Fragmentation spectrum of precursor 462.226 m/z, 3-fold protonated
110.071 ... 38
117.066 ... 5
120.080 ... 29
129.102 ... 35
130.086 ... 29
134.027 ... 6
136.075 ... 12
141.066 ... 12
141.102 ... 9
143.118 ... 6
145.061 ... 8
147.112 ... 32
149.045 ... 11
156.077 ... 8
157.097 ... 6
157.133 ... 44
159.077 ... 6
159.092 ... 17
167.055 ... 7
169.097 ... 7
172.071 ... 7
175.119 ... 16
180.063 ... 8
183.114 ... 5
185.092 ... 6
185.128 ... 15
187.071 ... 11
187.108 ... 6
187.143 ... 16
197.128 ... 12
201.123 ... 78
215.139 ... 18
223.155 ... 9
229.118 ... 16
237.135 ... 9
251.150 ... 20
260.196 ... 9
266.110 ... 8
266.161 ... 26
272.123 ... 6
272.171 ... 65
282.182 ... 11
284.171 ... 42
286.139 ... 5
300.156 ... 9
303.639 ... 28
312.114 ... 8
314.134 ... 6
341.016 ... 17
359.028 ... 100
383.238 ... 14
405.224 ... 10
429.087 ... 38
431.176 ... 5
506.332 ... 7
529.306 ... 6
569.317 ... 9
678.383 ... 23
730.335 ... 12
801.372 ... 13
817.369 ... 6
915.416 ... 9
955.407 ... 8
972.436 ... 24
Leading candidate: IADLGN[Deamidated]AC[Carbamidomethyl]WVHK (prob. 0.35)
Precursor neutral mass: 1383.656 Da
Peak assignments: imm. H = 110.071; y1-18 = 129.102; y1-17 = 130.086; y1 = 147.112; a2 = 157.133; imm. W = 159.092; b2 = 185.128; y2-18 = 266.161; y2 = 284.171; internal DLG = 286.139; b3 = 300.156; y3 = 383.238; y4 = 569.317; y7 = 915.416; y8-17 = 955.407; y8 = 972.436

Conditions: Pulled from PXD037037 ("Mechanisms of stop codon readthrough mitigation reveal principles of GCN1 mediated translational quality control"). Organisms in this study: Caenorhabditis elegans and Homo sapiens. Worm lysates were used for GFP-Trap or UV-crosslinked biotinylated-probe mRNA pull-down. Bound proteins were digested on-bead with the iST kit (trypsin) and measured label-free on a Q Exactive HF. The protein sample was treated with trypsin for digestion. How were the spectra acquired? On Q Exactive HF, using HCD.